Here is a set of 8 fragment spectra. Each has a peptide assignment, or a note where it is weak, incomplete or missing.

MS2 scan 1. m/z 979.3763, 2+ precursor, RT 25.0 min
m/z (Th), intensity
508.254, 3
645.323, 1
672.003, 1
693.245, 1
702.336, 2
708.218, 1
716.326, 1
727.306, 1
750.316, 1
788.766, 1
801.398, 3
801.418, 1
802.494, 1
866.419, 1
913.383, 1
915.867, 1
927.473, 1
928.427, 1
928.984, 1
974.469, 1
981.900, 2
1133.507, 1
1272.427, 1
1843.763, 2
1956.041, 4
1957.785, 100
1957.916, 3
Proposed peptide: GGNDGC(+57.02)YTC(+57.02)GDVGHFARD, uncertain
Peak identities:
508.25 y4
645.32 y5
702.34 y6
801.40 y7

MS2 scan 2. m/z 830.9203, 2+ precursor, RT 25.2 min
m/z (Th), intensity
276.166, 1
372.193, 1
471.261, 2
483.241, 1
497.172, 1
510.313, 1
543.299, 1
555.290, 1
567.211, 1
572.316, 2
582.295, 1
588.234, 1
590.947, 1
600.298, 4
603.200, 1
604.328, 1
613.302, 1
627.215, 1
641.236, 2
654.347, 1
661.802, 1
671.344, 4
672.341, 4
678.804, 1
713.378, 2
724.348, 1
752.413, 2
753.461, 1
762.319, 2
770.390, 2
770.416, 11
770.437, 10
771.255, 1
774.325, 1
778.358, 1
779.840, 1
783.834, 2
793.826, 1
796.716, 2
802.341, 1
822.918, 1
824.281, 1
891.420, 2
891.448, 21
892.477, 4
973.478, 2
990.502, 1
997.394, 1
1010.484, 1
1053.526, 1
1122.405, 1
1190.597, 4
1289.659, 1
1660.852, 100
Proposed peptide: AK(+57.02)DVEAVPGEGFQTR, uncertain; else (+57.02)-AKDVEAVPGEGFQTR, outside chance; else AKD(+57.02)VEAVPGEGFQTR, outside chance
The peaks do not settle the modification site.
Peak identities for the first candidate:
276.17 y2
891.42 y8
990.50 y9
1190.60 y11
1289.66 y12
372.19 b3
471.26 b4
600.30 b5
671.34 b6
770.42 b7
1053.53 b10
973.48 y9-NH3
582.30 b5-H2O
752.41 b7-H2O
1660.85 prec

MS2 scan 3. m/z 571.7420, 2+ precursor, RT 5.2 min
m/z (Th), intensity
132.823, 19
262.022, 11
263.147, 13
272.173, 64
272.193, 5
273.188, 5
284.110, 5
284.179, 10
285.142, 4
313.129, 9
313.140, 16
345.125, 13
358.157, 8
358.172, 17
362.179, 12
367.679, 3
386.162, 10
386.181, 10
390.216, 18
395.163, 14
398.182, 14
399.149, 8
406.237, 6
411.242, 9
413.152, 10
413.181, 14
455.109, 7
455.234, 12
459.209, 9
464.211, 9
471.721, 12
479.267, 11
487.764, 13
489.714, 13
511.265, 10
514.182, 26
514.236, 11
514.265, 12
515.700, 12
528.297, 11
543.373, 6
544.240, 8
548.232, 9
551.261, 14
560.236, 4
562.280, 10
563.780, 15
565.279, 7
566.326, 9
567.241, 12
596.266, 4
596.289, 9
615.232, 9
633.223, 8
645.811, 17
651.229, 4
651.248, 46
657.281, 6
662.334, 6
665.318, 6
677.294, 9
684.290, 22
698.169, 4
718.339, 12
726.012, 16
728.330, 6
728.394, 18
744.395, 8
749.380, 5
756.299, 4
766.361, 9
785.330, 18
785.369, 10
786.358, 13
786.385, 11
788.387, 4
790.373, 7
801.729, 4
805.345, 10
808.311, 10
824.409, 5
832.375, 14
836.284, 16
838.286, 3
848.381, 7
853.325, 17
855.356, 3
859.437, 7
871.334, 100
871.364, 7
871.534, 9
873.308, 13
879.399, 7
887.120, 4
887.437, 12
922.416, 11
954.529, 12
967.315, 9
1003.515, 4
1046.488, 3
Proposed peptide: (+57.02)-YHTHC(+57.02)DPR, outside chance; else YH(+57.02)THC(+57.02)DPR, outside chance
The peaks do not settle the modification site.
Peak identities for the first candidate:
272.17 y2
684.29 y5
785.33 y6
922.42 y7
358.16 b2
459.21 b3
596.27 b4
756.30 b5
871.33 b6
853.33 b6-H2O

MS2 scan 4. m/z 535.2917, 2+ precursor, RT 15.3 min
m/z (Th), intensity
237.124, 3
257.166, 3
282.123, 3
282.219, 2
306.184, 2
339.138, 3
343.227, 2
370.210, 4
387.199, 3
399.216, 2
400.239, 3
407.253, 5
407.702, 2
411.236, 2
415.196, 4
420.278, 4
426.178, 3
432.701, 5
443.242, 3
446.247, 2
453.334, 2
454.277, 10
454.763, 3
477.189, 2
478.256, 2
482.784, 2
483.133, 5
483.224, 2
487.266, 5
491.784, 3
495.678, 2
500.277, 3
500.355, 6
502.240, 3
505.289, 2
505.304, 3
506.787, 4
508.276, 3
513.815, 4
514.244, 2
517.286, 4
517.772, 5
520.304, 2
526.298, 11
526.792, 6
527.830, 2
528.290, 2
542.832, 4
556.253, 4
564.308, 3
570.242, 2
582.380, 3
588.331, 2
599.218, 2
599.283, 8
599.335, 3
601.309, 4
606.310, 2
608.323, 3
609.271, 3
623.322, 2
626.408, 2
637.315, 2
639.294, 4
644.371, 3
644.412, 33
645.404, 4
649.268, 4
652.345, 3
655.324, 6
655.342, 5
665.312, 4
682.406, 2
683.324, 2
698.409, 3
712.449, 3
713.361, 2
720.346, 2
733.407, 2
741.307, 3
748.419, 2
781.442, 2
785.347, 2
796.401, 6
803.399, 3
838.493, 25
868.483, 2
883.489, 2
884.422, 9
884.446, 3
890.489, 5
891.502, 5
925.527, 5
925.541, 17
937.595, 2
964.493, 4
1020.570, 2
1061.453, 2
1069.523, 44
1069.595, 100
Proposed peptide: GSSH(+57.02)GSLLVR, favoured
Peak identities:
500.36 y4
644.41 y6
838.49 y7
925.53 y8
506.79 y9^2
426.18 b4
683.32 b7
796.40 b8
257.17 y2-NH3
626.41 y6-H2O
411.24 y7-NH3^2
454.76 y8-NH3^2
665.31 b7-H2O
655.32 a7
526.30 prec-H2O^2

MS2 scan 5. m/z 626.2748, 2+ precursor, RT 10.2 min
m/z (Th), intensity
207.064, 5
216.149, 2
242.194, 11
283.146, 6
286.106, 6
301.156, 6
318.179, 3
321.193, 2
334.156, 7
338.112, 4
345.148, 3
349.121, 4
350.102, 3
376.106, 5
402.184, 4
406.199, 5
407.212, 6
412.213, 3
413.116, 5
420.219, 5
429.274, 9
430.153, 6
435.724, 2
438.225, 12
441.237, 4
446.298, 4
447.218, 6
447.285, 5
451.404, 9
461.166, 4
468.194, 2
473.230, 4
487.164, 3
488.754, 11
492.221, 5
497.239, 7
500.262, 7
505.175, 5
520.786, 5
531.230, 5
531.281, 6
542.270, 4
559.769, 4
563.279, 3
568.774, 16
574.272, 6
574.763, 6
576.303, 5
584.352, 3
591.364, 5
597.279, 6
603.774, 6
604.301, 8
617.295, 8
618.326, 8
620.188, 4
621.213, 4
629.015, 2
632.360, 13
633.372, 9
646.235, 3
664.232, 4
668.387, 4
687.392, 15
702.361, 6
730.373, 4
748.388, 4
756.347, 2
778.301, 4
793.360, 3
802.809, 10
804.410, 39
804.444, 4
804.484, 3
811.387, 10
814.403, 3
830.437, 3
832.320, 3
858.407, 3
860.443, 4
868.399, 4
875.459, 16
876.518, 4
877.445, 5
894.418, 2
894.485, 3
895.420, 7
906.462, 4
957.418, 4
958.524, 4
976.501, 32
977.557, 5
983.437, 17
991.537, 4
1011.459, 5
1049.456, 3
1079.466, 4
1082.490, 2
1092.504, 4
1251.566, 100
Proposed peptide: DC(+57.02)TAGDWKNK(+57.02), uncertain; else DC(+57.02)TAGDWK(+57.02)NK, outside chance
The peaks do not settle the modification site.
Peak identities for the first candidate:
318.18 y2
632.36 y4
804.41 y6
875.46 y7
438.23 y7^2
976.50 y8
488.75 y8^2
568.77 y9^2
505.18 b5
301.16 y2-NH3
730.37 y5-NH3
858.41 y7-NH3
559.77 y9-H2O^2
487.16 b5-H2O
349.12 a3

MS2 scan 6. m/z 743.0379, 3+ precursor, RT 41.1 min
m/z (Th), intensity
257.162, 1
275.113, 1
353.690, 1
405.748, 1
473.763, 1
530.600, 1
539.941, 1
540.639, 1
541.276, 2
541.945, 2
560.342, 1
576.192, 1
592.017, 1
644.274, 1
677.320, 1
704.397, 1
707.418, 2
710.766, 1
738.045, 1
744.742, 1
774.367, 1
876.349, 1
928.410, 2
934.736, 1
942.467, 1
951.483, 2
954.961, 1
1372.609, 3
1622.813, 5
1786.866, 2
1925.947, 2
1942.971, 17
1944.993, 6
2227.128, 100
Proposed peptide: (+57.02)-NIPLDC(+57.02)RPEELREPFER, outside chance
Peak identities:
677.32 y5
473.76 y7^2
1942.97 y15
1925.95 y15-NH3
257.16 a2

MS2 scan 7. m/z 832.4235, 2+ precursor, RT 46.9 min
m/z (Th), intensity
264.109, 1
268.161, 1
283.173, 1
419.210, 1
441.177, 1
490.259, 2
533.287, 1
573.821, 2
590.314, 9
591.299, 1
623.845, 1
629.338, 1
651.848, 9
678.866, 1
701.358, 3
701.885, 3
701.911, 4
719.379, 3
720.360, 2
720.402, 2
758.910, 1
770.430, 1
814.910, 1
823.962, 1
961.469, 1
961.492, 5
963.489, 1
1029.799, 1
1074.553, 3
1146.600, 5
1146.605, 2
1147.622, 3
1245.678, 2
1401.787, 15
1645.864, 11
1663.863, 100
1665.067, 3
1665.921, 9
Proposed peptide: FDVGVK(+57.02)EIEGWTAR, outside chance
Peak identities:
533.29 y4
590.31 y5
961.47 y8
1146.60 y9
1245.68 y10
651.85 y11^2
1074.55 b9
1663.86 prec

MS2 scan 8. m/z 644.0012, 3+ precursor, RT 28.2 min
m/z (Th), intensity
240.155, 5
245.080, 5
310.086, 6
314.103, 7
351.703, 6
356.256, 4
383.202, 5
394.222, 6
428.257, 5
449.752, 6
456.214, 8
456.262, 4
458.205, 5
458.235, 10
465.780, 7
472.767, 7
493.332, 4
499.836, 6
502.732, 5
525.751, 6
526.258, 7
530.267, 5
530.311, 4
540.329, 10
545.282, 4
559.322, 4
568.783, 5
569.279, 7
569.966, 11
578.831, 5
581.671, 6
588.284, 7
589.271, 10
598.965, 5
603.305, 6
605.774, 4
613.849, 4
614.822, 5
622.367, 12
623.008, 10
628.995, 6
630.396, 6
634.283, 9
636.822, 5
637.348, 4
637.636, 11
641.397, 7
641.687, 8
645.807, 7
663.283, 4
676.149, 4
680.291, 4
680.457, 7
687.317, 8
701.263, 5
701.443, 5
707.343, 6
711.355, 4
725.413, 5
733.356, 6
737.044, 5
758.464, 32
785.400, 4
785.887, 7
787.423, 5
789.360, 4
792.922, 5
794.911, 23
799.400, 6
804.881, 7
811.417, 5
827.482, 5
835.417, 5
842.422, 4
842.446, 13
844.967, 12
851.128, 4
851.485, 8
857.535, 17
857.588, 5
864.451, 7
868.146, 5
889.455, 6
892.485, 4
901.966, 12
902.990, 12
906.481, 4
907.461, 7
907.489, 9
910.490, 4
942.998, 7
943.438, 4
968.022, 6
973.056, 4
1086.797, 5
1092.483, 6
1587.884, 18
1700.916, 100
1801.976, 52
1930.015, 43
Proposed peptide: (+57.02)-ATLDNDEEKVGADIVKR, outside chance; else ATLDNDEEK(+57.02)VGADIVKR, outside chance
The peaks do not settle the modification site.
Peak identities for the first candidate:
630.40 y5
701.44 y6
758.46 y7
857.54 y8
613.85 y11-NH3^2
785.40 y14-H2O^2
785.89 y14-NH3^2
842.42 y15-NH3^2

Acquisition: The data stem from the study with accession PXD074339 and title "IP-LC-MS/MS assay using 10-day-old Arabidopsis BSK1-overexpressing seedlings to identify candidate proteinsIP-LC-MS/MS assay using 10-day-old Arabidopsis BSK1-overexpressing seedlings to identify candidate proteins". The specimen is from Arabidopsis thaliana. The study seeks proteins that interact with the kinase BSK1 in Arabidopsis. Seedling proteins extracted in sucrose/Tris buffer, anti-GFP magnetic bead immunoprecipitation, DTT reduction, iodoacetamide alkylation, trypsin digestion; Easy-nLC 1200 coupled to timsTOF Pro LC-MS/MS. Sample details: material: seedlings; time: 10 days; extract: anti-GFP immunoprecipitation. Cleaved with trypsin. These are CID spectra acquired on timsTOF Pro.